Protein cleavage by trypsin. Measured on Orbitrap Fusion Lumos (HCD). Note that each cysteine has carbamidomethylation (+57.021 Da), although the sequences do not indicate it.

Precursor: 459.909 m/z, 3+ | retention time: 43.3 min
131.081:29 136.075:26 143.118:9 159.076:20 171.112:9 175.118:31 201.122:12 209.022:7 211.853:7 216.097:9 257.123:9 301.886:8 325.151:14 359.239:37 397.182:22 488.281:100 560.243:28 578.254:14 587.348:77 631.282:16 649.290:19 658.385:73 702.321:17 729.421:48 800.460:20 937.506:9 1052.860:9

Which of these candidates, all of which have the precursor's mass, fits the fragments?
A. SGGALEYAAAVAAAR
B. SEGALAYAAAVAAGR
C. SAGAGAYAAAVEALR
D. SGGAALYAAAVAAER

C fits best. Count the b and y ions that match: 1 for A, 1 for B, 11 for C and 1 for D.

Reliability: confident, 99%
Marked peaks: 131.081 (a_2+) | 136.075 (imm(Y)) | 143.118 (internal AV-CO) | 159.076 (b_2+) | 171.112 (internal AV) | 175.118 (y_1+) | 216.097 (b_3+) | 257.123 (internal AGAG) | 359.239 (y_3+) | 397.182 (b_6-H2O+) | 488.281 (y_4+) | 560.243 (b_7-H2O+) | 578.254 (b_7+) | 587.348 (y_5+) | 631.282 (b_8-H2O+) | 649.290 (b_8+) | 658.385 (y_6+) | 702.321 (b_9-H2O+) | 729.421 (y_7+) | 800.460 (y_8+)